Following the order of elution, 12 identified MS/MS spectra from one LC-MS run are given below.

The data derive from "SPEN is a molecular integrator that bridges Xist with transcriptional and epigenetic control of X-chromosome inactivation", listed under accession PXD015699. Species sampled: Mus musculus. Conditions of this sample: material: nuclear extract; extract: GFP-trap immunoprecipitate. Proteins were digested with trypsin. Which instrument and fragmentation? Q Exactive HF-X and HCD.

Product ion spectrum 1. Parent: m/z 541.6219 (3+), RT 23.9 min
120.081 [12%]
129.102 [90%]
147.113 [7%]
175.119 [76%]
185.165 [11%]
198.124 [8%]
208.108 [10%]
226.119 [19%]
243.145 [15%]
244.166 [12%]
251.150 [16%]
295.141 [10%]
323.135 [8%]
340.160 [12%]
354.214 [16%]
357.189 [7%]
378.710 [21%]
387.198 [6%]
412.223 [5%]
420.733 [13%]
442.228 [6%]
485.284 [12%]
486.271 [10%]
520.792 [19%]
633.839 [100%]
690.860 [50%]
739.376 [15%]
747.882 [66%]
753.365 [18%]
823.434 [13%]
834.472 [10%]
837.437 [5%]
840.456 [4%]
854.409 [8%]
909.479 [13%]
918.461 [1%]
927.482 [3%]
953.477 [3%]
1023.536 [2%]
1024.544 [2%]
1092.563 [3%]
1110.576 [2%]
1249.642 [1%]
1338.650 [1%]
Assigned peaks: 633.84 = y10++; 175.12 = y1+; 747.88 = y12++; 690.86 = y11++; 226.12 = b2-NH3+; 520.79 = y8++; 739.38 = y12-NH3++; 243.15 = b2+; 823.43 = y6-NH3+; 420.73 = y6++; 340.16 = b3-NH3+; 120.08 = F immonium; 357.19 = b3+; 412.22 = y6-NH3++; 840.46 = y6+; 1249.64 = y10-NH3+
Shortlist:
1. KNNPESLPQHFRR (confident)

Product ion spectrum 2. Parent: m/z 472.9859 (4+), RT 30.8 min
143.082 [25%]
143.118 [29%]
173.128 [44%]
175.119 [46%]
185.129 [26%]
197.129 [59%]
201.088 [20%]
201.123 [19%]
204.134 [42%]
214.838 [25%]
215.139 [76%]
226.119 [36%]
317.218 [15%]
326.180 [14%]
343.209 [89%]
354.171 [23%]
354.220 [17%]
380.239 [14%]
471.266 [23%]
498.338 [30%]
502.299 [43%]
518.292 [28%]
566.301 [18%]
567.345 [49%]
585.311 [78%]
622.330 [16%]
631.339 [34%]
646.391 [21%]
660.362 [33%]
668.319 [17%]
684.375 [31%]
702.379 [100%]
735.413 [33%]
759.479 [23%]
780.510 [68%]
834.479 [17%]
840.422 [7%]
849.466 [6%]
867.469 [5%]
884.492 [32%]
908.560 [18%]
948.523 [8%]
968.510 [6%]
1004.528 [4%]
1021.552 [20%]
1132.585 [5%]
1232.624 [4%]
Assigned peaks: 173.13 = a2+; 201.12 = b2+; 566.30 = y9++; 840.42 = y7+; 968.51 = y8+; 1232.62 = y10+
Shortlist:
1. ISCAGPQTYKEHLEGQK (fairly confident)
Apparently also in the isolation window: VGIQHSLVNQPAR/3 at m/z 473.60, with 175.12 = y1+; 343.21 = y3+; 471.27 = y4+; 585.31 = y5+; 622.33 = b6+; 684.38 = y6+; 735.41 = b7+; 834.48 = b8+; 884.49 = y8+; 948.52 = b9+; 1021.55 = y9+

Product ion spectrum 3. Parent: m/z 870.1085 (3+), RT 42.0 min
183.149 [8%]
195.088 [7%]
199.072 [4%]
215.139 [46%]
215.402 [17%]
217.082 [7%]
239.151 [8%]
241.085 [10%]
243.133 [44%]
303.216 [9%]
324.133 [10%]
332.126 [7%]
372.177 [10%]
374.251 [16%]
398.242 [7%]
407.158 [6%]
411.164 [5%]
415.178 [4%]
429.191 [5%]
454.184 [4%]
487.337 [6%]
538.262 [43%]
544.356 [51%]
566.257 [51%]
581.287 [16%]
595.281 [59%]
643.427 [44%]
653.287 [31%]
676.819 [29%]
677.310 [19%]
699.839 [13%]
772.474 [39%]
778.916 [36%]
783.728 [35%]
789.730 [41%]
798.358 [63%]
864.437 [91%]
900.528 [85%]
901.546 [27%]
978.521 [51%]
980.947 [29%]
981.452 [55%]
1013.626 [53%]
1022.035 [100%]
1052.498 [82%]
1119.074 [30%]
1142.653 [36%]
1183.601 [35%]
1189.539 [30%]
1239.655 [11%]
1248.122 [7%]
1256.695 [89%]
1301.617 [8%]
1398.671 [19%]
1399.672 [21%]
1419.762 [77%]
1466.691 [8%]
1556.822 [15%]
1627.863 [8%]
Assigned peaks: 1022.04 = y19++; 864.44 = precursor-NH3+++; 1256.70 = y11+; 900.53 = y8+; 1052.50 = b11+; 1419.76 = y12+; 798.36 = b15++; 595.28 = b12++; 981.45 = b10+; 1013.63 = y9+; 978.52 = y18++; 566.26 = b5+; 544.36 = y5+; 215.14 = a2+; 243.13 = b2+; 643.43 = y6+; 538.26 = a5+; 772.47 = y7+; 778.92 = y13++; 1142.65 = y10+; 1183.60 = y22++; 653.29 = b6+; 1119.07 = y21++; 676.82 = b13++; 374.25 = y3+; 1556.82 = y13+; 1239.66 = y11-NH3+; 324.13 = internal EGH; 372.18 = b3+; 303.22 = y2+; 1627.86 = y14+; 195.09 = internal GH; 1248.12 = y23++; 487.34 = y4+; 407.16 = internal YNE; 411.16 = internal EGHS
Shortlist:
1. LEEGHSSAVAAHYNELQEVGLAKR (confident)

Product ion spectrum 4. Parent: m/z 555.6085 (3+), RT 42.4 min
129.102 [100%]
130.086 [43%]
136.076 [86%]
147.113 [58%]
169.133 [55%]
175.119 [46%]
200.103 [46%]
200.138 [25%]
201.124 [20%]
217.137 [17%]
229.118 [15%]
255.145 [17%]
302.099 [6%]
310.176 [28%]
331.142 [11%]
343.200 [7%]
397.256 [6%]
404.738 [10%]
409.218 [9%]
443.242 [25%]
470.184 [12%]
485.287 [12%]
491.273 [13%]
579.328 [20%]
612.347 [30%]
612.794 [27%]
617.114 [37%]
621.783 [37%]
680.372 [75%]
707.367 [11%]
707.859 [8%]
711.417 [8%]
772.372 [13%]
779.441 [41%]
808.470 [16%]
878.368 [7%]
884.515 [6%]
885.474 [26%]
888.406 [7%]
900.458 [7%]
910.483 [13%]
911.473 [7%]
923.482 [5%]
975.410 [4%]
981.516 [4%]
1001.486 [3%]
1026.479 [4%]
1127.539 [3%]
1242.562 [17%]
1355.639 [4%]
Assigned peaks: 129.10 = y1-H2O+; 136.08 = Y immonium; 147.11 = y1+; 130.09 = y1-NH3+; 621.78 = b11++; 310.18 = y2+; 1242.56 = b11+; 491.27 = y8++; 470.18 = b4+; 343.20 = internal KDV; 1355.64 = b12+; 1026.48 = b9+
Shortlist:
1. [-17.0265]-QDKDVDRSVSEIYK (fairly confident)
Apparently also in the isolation window: GAAMVTAVAYR/2 at m/z 555.29, with 175.12 = y1+; 200.10 = b3+; 331.14 = b4+; 409.22 = y3+; 579.33 = y5+; 680.37 = y6+; 779.44 = y7+; 910.48 = y8+; 981.52 = y9+

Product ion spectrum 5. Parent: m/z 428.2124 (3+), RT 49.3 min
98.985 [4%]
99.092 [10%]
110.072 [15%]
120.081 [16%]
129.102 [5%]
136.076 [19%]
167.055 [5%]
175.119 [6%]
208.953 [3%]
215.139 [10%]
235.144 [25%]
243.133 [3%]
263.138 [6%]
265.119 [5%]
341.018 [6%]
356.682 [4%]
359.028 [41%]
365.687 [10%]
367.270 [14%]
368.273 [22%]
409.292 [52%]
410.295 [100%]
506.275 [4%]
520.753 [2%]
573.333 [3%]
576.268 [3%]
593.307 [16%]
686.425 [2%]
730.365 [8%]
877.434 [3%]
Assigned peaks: 136.08 = Y immonium; 593.31 = y5+; 120.08 = F immonium; 110.07 = H immonium; 365.69 = y6++; 215.14 = a2+; 730.37 = y6+; 175.12 = y1+; 356.68 = y6-H2O++; 506.28 = y4+; 576.27 = y9-H2O++; 243.13 = b2+; 877.43 = y7+; 520.75 = y8++
Shortlist:
1. LEYFHSMLSR (confident)

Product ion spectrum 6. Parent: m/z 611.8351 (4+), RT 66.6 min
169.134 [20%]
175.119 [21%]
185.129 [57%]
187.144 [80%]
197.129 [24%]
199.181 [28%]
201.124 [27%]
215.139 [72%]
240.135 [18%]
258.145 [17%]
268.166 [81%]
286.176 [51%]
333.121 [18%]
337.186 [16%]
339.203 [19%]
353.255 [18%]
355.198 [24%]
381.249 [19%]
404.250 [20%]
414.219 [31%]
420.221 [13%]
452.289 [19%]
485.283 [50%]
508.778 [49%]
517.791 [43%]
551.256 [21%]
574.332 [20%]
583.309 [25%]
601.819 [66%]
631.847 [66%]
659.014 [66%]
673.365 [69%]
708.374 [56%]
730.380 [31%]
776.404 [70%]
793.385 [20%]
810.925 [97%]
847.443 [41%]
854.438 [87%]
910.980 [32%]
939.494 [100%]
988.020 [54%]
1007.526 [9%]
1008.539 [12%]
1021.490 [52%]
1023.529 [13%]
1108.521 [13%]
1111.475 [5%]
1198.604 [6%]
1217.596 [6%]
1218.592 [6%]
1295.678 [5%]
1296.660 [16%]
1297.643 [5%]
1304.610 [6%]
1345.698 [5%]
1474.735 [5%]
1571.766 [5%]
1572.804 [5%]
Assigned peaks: 939.49 = y17++; 810.93 = y14++; 854.44 = y15++; 268.17 = b3-H2O+; 659.01 = y18+++; 185.13 = b2+; 988.02 = y18++; 286.18 = b3+; 910.98 = y16++; 355.20 = internal PGLS; 404.25 = y3+; 452.29 = b5-H2O+; 339.20 = internal LAPG; 381.25 = b4-H2O+; 258.15 = y2-H2O+; 1296.66 = y11+; 1023.53 = y19++
Shortlist:
1. ALTLAPGLSPARPLFGSDFEKEK (fairly confident)

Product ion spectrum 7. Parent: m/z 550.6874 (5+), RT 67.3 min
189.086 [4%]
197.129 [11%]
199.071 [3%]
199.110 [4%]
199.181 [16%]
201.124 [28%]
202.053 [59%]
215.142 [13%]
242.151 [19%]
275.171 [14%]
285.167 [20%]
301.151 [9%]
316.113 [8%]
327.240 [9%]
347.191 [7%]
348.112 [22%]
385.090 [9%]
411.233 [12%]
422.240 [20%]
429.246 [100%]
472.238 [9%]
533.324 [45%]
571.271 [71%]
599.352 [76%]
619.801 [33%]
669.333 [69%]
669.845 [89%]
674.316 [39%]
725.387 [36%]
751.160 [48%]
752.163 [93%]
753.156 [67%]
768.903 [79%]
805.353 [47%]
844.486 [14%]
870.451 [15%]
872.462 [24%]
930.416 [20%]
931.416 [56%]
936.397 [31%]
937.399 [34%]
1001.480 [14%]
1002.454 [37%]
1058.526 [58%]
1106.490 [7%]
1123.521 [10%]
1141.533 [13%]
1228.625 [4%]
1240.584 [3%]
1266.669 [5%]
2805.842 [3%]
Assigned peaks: 571.27 = b9++; 669.33 = b11++; 1058.53 = y9+; 619.80 = b10++; 872.46 = y7+; 422.24 = y3+; 285.17 = b2+; 242.15 = internal LAG; 275.17 = y2+; 1141.53 = b9+; 1123.52 = b9-H2O+; 316.11 = internal GEE; 1228.63 = y11+
Shortlist:
1. QRPQWKDSDPVLAGIGEEIAHFQK (fairly confident)
Apparently also in the isolation window: KDCEVVMMIGLPGAGK/3 at m/z 549.95, with 429.25 = y5+; 599.35 = y7+; 674.32 = b6+; 805.35 = b7+; 936.40 = b8+

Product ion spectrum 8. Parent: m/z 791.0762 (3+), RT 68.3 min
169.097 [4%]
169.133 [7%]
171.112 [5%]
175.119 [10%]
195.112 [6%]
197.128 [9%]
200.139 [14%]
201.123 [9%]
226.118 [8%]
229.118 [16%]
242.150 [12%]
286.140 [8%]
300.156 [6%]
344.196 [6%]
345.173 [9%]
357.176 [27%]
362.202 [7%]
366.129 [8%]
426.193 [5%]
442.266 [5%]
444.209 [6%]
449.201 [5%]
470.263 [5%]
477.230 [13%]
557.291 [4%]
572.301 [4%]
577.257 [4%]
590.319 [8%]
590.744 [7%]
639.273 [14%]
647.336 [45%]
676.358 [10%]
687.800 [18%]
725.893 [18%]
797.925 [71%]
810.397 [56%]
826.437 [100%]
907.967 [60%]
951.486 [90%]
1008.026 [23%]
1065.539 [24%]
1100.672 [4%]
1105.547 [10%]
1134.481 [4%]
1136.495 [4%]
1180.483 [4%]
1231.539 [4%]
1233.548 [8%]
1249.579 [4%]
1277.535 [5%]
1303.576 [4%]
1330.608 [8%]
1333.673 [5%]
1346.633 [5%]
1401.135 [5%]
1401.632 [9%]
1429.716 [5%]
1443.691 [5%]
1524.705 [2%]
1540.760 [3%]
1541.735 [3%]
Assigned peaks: 826.44 = y15++; 951.49 = y17++; 797.93 = y14++; 907.97 = y16++; 357.18 = b4+; 1065.54 = y19++; 1008.03 = y18++; 229.12 = internal LD; 242.15 = b3+; 175.12 = y1+; 201.12 = internal LS; 226.12 = internal PQ; 300.16 = internal ALD; 442.27 = a5+; 470.26 = b5+; 557.29 = b6+; 572.30 = y9++
Shortlist:
1. GALDLSYGPGPSLRPQNVTSWR (fairly confident)

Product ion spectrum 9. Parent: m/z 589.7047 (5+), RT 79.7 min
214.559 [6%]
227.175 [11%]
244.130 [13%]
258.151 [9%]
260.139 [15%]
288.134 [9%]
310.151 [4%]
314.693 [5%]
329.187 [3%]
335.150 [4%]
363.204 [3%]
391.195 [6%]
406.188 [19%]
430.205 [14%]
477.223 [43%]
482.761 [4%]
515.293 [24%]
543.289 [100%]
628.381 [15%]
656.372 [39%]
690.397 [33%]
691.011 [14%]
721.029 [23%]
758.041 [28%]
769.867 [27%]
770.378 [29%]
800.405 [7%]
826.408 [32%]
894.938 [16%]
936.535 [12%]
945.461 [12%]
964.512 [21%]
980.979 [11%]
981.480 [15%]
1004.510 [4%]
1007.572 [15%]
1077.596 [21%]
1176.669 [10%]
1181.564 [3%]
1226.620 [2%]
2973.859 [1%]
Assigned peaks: 543.29 = b5+; 656.37 = b6+; 826.41 = y14++; 769.87 = y13++; 515.29 = a5+; 721.03 = y19+++; 894.94 = y15++; 981.48 = y17++ isotope; 628.38 = a6+; 430.21 = b4+; 945.46 = y16++; 980.98 = y17++; 391.20 = y3+; 310.15 = internal ATH; 1181.56 = y10+
Shortlist:
1. ARDSLIQSLATHLELDGFERGPFSER (fairly confident)
Apparently also in the isolation window: LIEALSHEAIVLAACGR/3 at m/z 589.33, with 227.18 = b2+; 335.15 = y3+; 406.19 = y4+; 477.22 = y5+; 964.51 = b9+; 1077.60 = b10+; 1176.67 = b11+

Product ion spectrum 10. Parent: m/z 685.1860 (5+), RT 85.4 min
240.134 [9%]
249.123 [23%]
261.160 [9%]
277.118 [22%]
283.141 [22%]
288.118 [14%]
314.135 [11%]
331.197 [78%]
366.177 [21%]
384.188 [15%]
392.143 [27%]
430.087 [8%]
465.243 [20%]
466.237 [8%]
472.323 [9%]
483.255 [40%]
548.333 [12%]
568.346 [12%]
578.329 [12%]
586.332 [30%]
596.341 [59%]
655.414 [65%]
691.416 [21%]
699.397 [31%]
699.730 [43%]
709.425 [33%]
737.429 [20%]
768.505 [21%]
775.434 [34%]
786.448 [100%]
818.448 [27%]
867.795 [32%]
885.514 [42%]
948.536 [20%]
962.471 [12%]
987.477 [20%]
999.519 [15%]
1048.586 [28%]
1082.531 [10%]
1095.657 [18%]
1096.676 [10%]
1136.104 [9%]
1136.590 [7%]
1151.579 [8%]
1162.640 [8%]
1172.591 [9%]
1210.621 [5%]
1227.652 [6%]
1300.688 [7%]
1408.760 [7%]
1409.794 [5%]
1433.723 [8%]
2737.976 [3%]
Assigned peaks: 331.20 = y3+; 655.41 = y6+; 596.34 = internal PQGTVI; 699.73 = y19+++ isotope; 483.26 = internal PQGTV; 775.43 = y21+++; 709.43 = b7+; 699.40 = y19+++; 1048.59 = y19++; 818.45 = y22+++; 392.14 = internal FED; 283.14 = internal PQG; 768.51 = y7+; 691.42 = b7-H2O+; 948.54 = y17++; 384.19 = internal PQGT; 288.12 = internal EGT; 1162.64 = y21++
Shortlist:
1. LLPQGTVIFEDISIEHFEGTVTKVIPKVPSK (fairly confident)

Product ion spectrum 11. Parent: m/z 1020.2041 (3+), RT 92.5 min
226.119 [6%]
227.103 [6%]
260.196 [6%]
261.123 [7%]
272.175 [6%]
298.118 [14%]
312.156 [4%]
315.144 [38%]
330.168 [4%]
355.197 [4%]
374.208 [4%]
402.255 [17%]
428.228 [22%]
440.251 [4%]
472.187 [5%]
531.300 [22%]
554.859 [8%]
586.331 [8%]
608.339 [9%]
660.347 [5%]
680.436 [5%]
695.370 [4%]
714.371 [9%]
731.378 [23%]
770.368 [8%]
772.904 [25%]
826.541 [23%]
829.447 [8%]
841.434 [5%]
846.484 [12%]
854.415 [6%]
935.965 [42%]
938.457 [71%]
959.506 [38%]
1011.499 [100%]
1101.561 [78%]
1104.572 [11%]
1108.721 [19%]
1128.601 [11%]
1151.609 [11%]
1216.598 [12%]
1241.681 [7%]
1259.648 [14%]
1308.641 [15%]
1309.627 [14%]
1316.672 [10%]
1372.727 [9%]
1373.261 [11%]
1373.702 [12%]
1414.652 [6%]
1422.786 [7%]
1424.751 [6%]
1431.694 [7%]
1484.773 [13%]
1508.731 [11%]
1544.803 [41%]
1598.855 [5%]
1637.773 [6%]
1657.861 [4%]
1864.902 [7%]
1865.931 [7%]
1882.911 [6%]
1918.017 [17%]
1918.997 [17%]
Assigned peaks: 1544.80 = y13+; 315.14 = b2+; 959.51 = y16++; 772.90 = y13++; 531.30 = y9++; 428.23 = b3+; 1918.02 = y16+; 298.12 = b2-NH3+; 1259.65 = y22++; 846.48 = y7+; 1151.61 = y20++; 1372.73 = y24++; 829.45 = y14++; 660.35 = y11++; 330.17 = internal LSE; 312.16 = internal LSE-H2O; 374.21 = internal PYL; 1657.86 = y14+
Shortlist:
1. WQLLSELEAAPYLPQEEKSPLFSVQR (fairly confident)

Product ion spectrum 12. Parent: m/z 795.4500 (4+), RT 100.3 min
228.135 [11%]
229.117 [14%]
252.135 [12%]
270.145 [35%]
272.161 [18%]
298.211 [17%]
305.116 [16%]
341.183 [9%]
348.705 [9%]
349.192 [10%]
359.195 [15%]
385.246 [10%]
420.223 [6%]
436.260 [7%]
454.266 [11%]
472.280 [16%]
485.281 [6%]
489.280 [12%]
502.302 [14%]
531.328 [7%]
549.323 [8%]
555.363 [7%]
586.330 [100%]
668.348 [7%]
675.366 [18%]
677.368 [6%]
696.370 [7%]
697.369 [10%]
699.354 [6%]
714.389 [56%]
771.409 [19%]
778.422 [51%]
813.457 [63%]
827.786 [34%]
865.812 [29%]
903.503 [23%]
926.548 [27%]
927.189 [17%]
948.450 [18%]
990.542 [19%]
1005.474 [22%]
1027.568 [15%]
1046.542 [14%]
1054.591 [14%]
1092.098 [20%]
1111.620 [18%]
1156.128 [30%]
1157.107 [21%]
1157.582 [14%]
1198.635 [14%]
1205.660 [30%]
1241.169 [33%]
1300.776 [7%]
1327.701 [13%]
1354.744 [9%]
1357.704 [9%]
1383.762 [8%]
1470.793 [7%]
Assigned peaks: 270.15 = b3-H2O+; 827.79 = y22+++; 1241.17 = y22++; 1156.13 = y20++; 1205.66 = y21++; 272.16 = internal SLA; 298.21 = internal LAL; 472.28 = b5+; 1027.57 = y18++; 359.20 = internal SSLA; 228.14 = internal LGG; 454.27 = b5-H2O+; 385.25 = internal SLAL; 1357.70 = y12+; 549.32 = y10++; 1470.79 = y13+
Shortlist:
1. LSSLALIAVEQELVNKLMEPERLGGIVEK (fairly confident)